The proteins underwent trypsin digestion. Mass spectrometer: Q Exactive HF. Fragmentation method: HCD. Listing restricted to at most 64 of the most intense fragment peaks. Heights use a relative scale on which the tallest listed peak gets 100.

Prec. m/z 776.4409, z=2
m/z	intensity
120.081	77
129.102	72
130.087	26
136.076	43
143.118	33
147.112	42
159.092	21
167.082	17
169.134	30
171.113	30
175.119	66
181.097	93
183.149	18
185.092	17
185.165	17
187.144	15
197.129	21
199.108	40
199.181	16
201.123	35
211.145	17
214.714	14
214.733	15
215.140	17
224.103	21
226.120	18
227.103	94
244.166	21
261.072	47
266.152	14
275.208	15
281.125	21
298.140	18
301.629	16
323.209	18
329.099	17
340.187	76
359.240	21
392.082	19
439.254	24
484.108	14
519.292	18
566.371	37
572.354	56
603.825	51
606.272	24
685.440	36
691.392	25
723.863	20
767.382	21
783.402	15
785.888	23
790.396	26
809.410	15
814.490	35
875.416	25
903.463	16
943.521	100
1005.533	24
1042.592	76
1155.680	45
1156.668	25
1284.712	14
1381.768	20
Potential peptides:
#1 AVPELVEELGGVAIR, 0.99
Modified residues: none | Elemental formula: C69H118N18O22 | Share of listed intensity explained: 33% | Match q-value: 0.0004 | Measured neutral mass: 1550.867 Da | Stretches of unproven order: A1-V2, G10-V12, A13-I14
Annotated peaks: 943.521 [y9]; 340.187 [internal-PEL]; 1042.592 [y10]; 175.119 [y1]; 572.354 [y6]; 1155.680 [y11]; 685.440 [y7]; 814.490 [y8]; 143.118 [a2]; 171.113 [b2]; 691.392 [y13^2]; 439.254 [internal-VPEL]; 359.240 [y3]; 1381.768 [y13]; 1284.712 [y12]